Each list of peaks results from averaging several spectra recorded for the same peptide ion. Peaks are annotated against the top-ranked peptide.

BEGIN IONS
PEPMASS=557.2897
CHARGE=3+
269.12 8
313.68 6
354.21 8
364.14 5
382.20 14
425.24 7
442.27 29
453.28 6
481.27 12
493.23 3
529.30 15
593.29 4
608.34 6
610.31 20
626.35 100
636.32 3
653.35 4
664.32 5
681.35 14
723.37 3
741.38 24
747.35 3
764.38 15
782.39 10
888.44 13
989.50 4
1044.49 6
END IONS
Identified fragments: 269.12 is b_3, 313.68 is y_6 2+, 354.21 is a_4, 364.14 is int. TFD, 382.20 is b_4, 425.24 is y_4-NH3, 442.27 is y_4, 453.28 is a_5, 481.27 is b_5, 529.30 is y_5, 593.29 is b_6-NH3, 608.34 is y_6-H2O, 610.31 is b_6, 626.35 is y_6, 653.35 is a_7, 664.32 is b_7-NH3, 681.35 is b_7, 723.37 is y_7-H2O, 741.38 is y_7, 764.38 is b_8-H2O, 782.39 is b_8, 888.44 is y_8, 989.50 is y_9, 1044.49 is b_10
Interpretation: PGNLVEATFDPSPGLR
Reliability: 0.99
Share of listed intensity explained: 97%
Stretches of unproven order: P1-N3, P13-R16

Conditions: Sampled organism(s): Zea mays. MS/MS fragmentation: CID.